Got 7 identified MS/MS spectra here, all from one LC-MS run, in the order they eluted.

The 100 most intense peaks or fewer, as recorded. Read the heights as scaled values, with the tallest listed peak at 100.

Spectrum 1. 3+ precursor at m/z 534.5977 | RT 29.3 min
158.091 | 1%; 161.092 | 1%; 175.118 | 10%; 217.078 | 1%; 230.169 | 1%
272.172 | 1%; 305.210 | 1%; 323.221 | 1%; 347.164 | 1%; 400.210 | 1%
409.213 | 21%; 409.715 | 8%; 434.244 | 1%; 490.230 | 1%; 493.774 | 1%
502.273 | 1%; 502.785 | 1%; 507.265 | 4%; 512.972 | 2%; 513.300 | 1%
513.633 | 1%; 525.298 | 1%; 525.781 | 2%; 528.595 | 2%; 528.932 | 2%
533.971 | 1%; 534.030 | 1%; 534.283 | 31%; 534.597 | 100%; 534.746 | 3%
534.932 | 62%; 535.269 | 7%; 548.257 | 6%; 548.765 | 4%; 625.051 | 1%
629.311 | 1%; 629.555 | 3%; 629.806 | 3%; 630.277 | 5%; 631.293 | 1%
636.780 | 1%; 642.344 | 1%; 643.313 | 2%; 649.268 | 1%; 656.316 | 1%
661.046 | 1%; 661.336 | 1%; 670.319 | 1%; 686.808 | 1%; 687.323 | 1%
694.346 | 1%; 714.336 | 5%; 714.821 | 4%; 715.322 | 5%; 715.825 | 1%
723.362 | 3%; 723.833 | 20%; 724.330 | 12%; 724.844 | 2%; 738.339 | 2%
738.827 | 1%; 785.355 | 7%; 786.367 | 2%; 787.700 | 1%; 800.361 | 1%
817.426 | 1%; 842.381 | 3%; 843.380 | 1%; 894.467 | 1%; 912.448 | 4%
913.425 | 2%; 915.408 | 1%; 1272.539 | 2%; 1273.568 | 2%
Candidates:
1. [+304.2071]-SDYDGIGSRGDR (good, 90%)
Chemical formula: C59[13C]7H105N19[15N]2O25
Monoisotopic mass: 1600.7766 Da
Intensity explained: 64%
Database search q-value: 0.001
Organism: Homo sapiens
Observed mass: 1600.771 Da
Matched peaks: parent³⁺ 534.597 | parent³⁺ iso1 534.932 | y8²⁺ 409.213 | y1 175.118 | y8²⁺ iso1 409.715 | b4 785.355 | parent³⁺ iso2 535.269 | y10²⁺ 548.257 | b11²⁺ 714.336 | b2 507.265 | b5 842.381 | parent-H2O³⁺ 528.595 | parent-H2O³⁺ iso1 528.932 | a3 642.344 | y1-NH3 158.091 | y8 817.426 | b5 iso1 843.380 | y6-H2O 629.311 | y9-NH3 915.408 | cleaved tag 305.210 | y3 347.164 | y8-H2O²⁺ 400.210

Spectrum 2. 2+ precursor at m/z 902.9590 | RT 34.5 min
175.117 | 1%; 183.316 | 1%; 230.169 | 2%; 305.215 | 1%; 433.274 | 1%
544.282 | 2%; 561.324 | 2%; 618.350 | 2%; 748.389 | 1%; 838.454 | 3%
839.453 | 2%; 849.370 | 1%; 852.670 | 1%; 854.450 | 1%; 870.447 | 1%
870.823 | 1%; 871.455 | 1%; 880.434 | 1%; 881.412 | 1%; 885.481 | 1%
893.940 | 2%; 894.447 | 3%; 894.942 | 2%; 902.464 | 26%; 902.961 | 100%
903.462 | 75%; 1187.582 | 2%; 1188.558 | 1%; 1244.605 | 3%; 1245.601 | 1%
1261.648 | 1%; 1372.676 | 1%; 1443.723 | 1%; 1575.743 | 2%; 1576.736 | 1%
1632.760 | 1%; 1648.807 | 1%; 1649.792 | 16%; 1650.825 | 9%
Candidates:
1. [+304.2071]-GAGAELASWNPGSQR (good, 90%)
Chemical formula: C71[13C]7H122N22[15N]2O25
Monoisotopic mass: 1803.9188 Da
Intensity explained: 71%
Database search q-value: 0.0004
Organism: Bos taurus
Observed mass: 1803.903 Da
Matched peaks: parent²⁺ 902.961 | parent²⁺ iso1 903.462 | parent-NH3²⁺ 894.447 | y11 1244.605 | b4 561.324 | y5 544.282 | parent-NH3²⁺ iso1 894.942 | b2 433.274 | b10 1261.648 | y14 1443.723 | y1 175.117 | y11 iso1 1245.601 | cleaved tag 305.215 | y13 1372.676

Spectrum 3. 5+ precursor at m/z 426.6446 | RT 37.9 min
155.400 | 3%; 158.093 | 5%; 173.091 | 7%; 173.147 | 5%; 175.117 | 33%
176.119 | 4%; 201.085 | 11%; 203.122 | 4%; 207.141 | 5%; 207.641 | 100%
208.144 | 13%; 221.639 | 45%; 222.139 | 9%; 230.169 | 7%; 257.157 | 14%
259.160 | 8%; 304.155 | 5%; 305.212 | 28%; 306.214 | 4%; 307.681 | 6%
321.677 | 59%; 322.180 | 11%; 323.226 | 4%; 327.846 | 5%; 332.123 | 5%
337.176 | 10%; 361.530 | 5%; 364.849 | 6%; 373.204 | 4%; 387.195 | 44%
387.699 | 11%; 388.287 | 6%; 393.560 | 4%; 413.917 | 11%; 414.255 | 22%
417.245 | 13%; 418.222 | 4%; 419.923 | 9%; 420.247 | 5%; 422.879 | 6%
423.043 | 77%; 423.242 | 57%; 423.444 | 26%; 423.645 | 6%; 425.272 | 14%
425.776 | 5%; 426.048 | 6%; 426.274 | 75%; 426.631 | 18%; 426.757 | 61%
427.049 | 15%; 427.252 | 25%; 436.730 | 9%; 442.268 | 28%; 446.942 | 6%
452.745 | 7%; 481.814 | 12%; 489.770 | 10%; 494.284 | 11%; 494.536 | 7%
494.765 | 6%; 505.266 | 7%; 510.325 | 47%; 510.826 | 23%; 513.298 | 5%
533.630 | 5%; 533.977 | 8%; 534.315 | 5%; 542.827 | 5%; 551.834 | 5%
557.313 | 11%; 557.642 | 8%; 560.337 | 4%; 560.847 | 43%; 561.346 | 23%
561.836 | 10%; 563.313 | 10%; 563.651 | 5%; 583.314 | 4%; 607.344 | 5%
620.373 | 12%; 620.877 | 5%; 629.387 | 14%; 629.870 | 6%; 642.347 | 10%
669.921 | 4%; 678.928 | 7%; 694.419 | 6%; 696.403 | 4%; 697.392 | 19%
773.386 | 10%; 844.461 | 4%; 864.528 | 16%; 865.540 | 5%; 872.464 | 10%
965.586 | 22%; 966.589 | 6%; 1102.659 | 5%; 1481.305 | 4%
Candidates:
1. [+304.2071]-HAEMVHTGLK[+304.2071]LER (firm, 99%)
Chemical formula: C81[13C]14H159N23[15N]4O25S
Monoisotopic mass: 2128.2072 Da
Intensity explained: 54%
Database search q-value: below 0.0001
Observed mass: 2128.187 Da
Matched peaks: parent-H2O⁵⁺ 423.043 | b3²⁺ 321.677 | parent-NH3⁵⁺ 423.242 | y6²⁺ 510.325 | b1²⁺ 221.639 | b4²⁺ 387.195 | y7²⁺ 560.847 | y1 175.117 | b1 442.268 | cleaved tag 305.212 | parent-NH3⁵⁺ iso1 423.444 | y6²⁺ iso1 510.826 | y7²⁺ iso1 561.346 | y8²⁺ 629.387 | b2²⁺ 257.157 | y3 417.245 | y8-H2O²⁺ 620.373 | y5²⁺ 481.814 | b3²⁺ iso1 322.180 | internal AE 201.085 | b4²⁺ iso1 387.699 | b4 773.386 | y12³⁺ 563.313 | b3 642.347 | b6³⁺ 337.176 | b5 872.464 | y8³⁺ 419.923 | b1²⁺ iso1 222.139 | b5²⁺ 436.730 | internal AE-CO 173.091 | b6²⁺ 505.266 | parent-NH3⁵⁺ iso2 423.645 | y12³⁺ iso1 563.651 | b2 513.298 | y8-H2O²⁺ iso1 620.877 | y7-H2O²⁺ 551.834 | y1-NH3 158.093 | y7-H2O 1102.659 | y2 304.155 | internal AEM 332.123 | y9-H2O²⁺ 669.921 | y12²⁺ 844.461 | cleaved tag iso1 306.214 | y1 iso1 176.119

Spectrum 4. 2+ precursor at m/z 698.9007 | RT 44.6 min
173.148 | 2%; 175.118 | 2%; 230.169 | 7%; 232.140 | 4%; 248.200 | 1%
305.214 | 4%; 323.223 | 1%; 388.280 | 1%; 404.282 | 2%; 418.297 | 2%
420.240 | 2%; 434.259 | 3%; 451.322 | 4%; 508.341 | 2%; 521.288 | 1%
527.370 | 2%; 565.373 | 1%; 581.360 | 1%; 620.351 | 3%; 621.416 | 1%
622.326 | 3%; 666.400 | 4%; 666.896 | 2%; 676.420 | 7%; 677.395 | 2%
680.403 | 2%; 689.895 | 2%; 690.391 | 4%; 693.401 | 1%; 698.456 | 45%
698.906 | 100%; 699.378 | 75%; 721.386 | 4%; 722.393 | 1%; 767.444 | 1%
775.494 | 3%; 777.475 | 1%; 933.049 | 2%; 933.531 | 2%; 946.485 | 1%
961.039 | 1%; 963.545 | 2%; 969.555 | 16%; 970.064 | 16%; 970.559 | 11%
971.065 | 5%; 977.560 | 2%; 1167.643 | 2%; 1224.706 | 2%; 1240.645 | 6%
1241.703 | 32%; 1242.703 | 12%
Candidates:
1. [+304.2071]-EWTPAGK[+304.2071] (good, 95%)
Chemical formula: C52[13C]14H103N11[15N]4O17
Monoisotopic mass: 1395.8007 Da
Intensity explained: 33%
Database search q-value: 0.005
Observed mass: 1395.787 Da
Matched peaks: parent²⁺ 698.906 | y4 676.420 | b3 721.386 | parent-NH3²⁺ 690.391 | cleaved tag 305.214 | y1 451.322 | b1 434.259 | y2 508.341 | parent-H2O²⁺ 689.895 | y6 963.545 | y5 777.475 | b6 946.485 | a3 693.401 | b3 iso1 722.393

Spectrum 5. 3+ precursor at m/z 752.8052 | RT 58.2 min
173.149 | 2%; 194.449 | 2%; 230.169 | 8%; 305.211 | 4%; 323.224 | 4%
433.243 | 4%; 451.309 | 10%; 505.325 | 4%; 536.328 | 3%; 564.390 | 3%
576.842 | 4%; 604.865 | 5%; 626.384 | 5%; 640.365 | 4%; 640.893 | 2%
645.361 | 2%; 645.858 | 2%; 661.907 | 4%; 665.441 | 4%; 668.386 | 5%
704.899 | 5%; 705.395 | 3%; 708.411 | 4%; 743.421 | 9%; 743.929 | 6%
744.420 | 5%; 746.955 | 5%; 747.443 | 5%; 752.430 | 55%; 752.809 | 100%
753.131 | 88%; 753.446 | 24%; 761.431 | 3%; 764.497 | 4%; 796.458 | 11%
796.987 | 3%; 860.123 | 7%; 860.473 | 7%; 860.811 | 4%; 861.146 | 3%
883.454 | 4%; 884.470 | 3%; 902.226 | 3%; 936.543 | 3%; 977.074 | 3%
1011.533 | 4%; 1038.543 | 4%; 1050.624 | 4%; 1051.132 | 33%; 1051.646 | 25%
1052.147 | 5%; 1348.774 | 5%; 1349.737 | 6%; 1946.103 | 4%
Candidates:
1. [+304.2071]-QTGK[+304.2071]EVAGLVTLK[+304.2071] (good, 90%)
Chemical formula: C83[13C]21H181N19[15N]6O28
Monoisotopic mass: 2255.4035 Da
Intensity explained: 23%
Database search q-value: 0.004
Organism: Homo sapiens
Observed mass: 2255.394 Da
Matched peaks: parent³⁺ 752.809 | b9²⁺ 746.955 | b6²⁺ 626.384 | y3 665.441 | b5²⁺ 576.842 | b7²⁺ 661.907

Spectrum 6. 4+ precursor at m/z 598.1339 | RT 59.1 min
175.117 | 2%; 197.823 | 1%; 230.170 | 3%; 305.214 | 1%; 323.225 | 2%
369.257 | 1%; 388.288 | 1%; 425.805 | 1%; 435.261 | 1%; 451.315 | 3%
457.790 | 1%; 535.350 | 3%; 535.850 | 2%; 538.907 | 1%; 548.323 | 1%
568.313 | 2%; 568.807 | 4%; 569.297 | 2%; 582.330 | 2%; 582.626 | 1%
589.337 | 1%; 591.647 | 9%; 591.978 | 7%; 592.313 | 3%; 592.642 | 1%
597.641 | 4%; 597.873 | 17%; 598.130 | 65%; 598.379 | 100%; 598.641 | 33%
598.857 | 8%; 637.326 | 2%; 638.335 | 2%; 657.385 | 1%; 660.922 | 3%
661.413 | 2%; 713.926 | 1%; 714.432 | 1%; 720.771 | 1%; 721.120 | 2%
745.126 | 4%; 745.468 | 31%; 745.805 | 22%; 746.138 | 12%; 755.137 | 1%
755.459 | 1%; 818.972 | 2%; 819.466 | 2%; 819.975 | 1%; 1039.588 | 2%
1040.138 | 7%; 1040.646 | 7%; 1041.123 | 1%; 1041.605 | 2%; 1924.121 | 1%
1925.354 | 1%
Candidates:
1. [+304.2071]-K[+304.2071]ILIEDWK[+304.2071]K[+304.2071] (good, 90%)
Chemical formula: C88[13C]28H193N17[15N]8O26
Monoisotopic mass: 2388.5251 Da
Intensity explained: 46%
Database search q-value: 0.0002
Observed mass: 2388.506 Da
Matched peaks: parent⁴⁺ iso1 598.379 | parent⁴⁺ 598.130 | y1 451.315 | y3²⁺ 535.350 | b6²⁺ 660.922 | y3²⁺ iso1 535.850 | y5²⁺ 657.385 | b1²⁺ 369.257 | cleaved tag 305.214 | b2²⁺ 425.805 | y6²⁺ 713.926 | y6²⁺ iso1 714.432

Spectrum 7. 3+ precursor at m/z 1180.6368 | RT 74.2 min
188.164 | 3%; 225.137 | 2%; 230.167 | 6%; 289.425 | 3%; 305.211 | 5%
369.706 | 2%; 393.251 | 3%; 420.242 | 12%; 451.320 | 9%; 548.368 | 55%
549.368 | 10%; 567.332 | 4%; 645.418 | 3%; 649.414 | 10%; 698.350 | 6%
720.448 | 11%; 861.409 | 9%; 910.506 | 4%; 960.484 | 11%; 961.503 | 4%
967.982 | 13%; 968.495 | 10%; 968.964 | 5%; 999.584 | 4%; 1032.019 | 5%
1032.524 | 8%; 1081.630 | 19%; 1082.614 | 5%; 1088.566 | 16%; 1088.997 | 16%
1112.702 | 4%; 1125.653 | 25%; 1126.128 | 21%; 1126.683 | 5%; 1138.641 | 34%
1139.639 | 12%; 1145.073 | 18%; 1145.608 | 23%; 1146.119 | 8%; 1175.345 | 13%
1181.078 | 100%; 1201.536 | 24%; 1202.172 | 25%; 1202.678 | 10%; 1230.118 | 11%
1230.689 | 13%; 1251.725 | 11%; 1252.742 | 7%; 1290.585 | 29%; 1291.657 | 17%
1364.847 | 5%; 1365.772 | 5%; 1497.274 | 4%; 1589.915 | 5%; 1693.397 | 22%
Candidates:
1. [+304.2071]-DFMYVSQDPK[+304.2071]DQLLLGPTYATPK[+304.2071] (firm, 99%)
Chemical formula: C144[13C]21H258N30[15N]6O46S
Monoisotopic mass: 3538.9203 Da
Intensity explained: 43%
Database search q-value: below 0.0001
Observed mass: 3538.889 Da
Matched peaks: y2 548.368 | y8 1138.641 | b8 1290.585 | y15²⁺ 1125.653 | y7 1081.630 | b13²⁺ 1088.566 | b11²⁺ 967.982 | y8 iso1 1139.639 | b1 420.242 | b5 960.484 | y4 720.448 | y9 1251.725 | y3 649.414 | y2 iso1 549.368 | b4 861.409 | y1 451.320 | b12²⁺ iso1 1032.524 | b3 698.350 | cleaved tag 305.211 | b12²⁺ 1032.019

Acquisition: Organisms in this study: Homo sapiens and Bos taurus. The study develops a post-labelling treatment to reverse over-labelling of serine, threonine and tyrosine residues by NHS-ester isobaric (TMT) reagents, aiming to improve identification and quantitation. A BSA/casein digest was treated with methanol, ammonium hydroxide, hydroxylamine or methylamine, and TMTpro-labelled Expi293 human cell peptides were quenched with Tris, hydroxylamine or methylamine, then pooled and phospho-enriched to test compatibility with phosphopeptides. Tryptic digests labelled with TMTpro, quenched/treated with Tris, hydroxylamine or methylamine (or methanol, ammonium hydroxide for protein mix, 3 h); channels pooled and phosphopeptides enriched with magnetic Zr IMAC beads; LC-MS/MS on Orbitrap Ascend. Sample details: strain: Expi293; material: cell line tryptic peptides; treatment: Tris quench. The protein sample was treated with trypsin for digestion. Instrument: Orbitrap Ascend, HCD.